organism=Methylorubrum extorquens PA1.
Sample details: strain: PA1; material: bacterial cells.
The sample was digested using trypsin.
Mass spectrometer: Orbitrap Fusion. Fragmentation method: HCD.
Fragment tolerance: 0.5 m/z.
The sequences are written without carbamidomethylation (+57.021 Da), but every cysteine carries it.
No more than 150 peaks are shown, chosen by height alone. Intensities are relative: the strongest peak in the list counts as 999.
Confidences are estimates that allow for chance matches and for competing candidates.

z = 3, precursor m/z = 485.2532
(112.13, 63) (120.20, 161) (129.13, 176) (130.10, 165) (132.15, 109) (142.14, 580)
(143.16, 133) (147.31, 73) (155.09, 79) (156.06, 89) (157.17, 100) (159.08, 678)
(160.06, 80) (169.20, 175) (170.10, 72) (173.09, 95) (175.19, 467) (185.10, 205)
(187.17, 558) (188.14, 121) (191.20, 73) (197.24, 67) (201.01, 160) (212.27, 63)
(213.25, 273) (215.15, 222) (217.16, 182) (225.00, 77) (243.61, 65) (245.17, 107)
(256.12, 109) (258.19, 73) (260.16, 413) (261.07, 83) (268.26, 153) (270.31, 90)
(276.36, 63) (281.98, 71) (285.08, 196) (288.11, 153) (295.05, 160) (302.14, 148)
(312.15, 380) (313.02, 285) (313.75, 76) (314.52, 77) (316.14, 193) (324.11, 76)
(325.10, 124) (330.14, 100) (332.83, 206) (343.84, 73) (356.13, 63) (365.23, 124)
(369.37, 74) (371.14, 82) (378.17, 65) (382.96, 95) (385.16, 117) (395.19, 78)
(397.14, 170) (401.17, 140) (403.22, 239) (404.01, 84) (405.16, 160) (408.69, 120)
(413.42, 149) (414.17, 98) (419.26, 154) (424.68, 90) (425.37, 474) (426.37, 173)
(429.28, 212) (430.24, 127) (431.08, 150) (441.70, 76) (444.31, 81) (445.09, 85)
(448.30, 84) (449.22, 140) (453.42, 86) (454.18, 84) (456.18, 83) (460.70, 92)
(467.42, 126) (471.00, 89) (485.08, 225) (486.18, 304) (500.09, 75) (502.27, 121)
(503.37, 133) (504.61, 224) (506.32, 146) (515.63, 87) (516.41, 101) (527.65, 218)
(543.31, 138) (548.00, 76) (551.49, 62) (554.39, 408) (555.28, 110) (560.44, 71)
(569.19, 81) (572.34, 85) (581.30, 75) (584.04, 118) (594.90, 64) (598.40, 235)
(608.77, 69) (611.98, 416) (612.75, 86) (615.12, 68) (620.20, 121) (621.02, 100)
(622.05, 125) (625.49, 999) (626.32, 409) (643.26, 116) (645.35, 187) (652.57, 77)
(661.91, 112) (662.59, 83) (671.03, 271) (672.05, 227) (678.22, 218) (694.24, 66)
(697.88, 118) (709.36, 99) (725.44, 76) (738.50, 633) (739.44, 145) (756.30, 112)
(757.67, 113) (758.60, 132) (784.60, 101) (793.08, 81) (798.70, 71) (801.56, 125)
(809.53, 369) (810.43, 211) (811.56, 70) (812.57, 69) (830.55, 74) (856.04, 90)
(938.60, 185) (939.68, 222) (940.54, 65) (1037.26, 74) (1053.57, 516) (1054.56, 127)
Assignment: ITWDEALAEIHR
Posterior probability: 0.99
Modified residues: none
Chemical formula: C65H100N18O20
Matched intensity: 32%
Bonds covered: 11 of 11
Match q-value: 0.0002
Explained peaks: 625.49: y5 | 159.08: imm(W) | 738.50: y6 | 187.17: a2 | 1053.57: y9 | 425.37: y3 | 175.19: y1 | 626.32: y5 13C | 554.39: y4 | 312.15: y2 | 809.53: y7 | 671.03: y11^2+ | 215.15: b2 | 810.43: y7 13C | 645.35: b5 | 938.60: y8 | 426.37: y3 13C | 739.44: y6 13C | 1054.56: y9 13C | 555.28: y4 13C | 516.41: b4 | 197.24: b2-H2O